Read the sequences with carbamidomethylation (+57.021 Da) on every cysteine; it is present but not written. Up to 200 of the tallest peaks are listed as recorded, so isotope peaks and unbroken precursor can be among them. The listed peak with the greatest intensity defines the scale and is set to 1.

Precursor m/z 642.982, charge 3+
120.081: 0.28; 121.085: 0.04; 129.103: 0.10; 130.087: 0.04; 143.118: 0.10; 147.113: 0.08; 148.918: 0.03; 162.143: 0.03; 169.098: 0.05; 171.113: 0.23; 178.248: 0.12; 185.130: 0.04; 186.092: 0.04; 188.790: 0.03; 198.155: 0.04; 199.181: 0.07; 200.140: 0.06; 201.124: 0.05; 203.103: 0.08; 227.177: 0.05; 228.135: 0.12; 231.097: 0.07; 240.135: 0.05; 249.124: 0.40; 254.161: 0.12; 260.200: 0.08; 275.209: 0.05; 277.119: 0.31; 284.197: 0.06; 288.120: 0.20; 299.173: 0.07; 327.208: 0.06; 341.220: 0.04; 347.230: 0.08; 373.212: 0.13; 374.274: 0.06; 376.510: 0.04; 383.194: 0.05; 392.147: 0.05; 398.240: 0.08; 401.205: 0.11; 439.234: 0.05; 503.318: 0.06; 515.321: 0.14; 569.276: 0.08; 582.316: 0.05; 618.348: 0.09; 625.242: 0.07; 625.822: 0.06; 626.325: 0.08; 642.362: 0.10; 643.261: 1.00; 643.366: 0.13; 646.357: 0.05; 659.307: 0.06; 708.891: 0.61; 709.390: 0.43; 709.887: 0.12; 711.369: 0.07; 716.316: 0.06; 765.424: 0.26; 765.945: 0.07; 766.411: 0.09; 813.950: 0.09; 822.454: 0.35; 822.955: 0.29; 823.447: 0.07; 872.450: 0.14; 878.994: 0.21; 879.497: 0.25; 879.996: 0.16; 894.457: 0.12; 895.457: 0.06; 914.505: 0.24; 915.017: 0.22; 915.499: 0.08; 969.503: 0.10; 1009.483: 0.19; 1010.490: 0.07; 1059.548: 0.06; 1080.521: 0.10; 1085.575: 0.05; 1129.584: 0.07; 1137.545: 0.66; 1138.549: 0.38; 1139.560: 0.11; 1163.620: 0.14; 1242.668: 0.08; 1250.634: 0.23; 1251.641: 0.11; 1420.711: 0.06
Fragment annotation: [(147.113, "y1 +K"), (275.209, "y2 +K"), (374.274, "y3 +V"), (503.318, "y4 +E"), (618.348, "y5 +D"), (765.424, "y6 +F"), (894.457, "y7 +E"), (1009.483, "y8 +D"), (1080.521, "y9 +A"), (1137.545, "y10 +G"), (569.276, "y10++"), (1250.634, "y11 +I"), (625.822, "y11++"), (1420.711, "y13 +GL"), (277.119, "b2 +FE"), (129.103, "y1-H2O"), (130.087, "y1-NH3"), (659.307, "b6-H2O"), (249.124, "a2"), (288.120, "internal-TEG"), (341.220, "internal-GLIG"), (392.147, "internal-DEF"), (401.205, "internal-TEGL"), (120.081, "imm F"), (121.085, "imm F isotope"), (626.325, "y11++ isotope"), (895.457, "y7 isotope"), (1010.490, "y8 isotope"), (1138.549, "y10 isotope"), (1139.560, "y10 2nd isotope"), (1251.641, "y11 isotope")]
What it could be: {"FETEGLIGADEFDEVKK": "very high"}
Modified residues: none | Monoisotopic mass: 1925.9258 Da | Intensity explained: 37% | Backbone bonds with an ion: 13 of 16 | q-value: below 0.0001 | Species: Caenorhabditis elegans | Neutral mass: 1925.924 Da | Stretches of unproven order: F1-E2, T3-E4, G5-L6
Probably mixed in: VALNLPRPPPPEMPASLK, 3+, precursor 643.03. Ions: b2 171.113, b3 284.197, y3 347.230, b4 398.240, y5 515.321, y6 646.357, y11 1163.620

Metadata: The sample was prepared from Caenorhabditis elegans. About 1,500 worms per replicate were lysed with SDS/guanidinium buffer, sonicated with glass beads, reduced, alkylated and digested by SP3. Label-free DDA HCD nanoLC-MS/MS used a 2 h gradient on a 50 cm C18 column with an Orbitrap Fusion Lumos. The sample: material: whole body; genotype: wild type; treatment: Escherichia coli OP50 (control); time: 12 h post L4 (young adult); medium: peptone-free medium plates. Digestion: trypsin. Tandem mass spectra were obtained on Orbitrap Fusion Lumos by means of HCD fragmentation.